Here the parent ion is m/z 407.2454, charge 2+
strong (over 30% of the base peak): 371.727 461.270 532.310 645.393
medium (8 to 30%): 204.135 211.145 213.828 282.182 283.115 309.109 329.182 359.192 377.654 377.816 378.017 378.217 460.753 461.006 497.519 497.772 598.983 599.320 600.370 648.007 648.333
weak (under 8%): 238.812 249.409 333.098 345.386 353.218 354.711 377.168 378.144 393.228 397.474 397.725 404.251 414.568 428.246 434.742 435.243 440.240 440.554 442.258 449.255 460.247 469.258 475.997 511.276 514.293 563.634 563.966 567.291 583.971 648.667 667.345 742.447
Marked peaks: {"204.135": "y2+", "404.251": "y3+", "461.270": "y4+", "532.310": "y5+", "645.393": "y6+", "742.447": "y7+", "371.727": "y7++", "282.182": "b3+", "353.218": "b4+", "329.182": "int AGK[+72.0211]"}
Possible peptides:
  APLAGK[+72.0211]GK, highly likely, 90%
Chemical formula: C36H64N10O11
Monoisotopic mass: 812.4756 Da
Share of listed intensity explained: 40%
Bonds covered: 6 of 7
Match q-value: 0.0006

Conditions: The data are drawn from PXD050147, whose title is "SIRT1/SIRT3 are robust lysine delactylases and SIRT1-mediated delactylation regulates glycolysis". Species: Homo sapiens. Digestion protease: trypsin. Mass spectrometer Q Exactive HF, fragmentation HCD.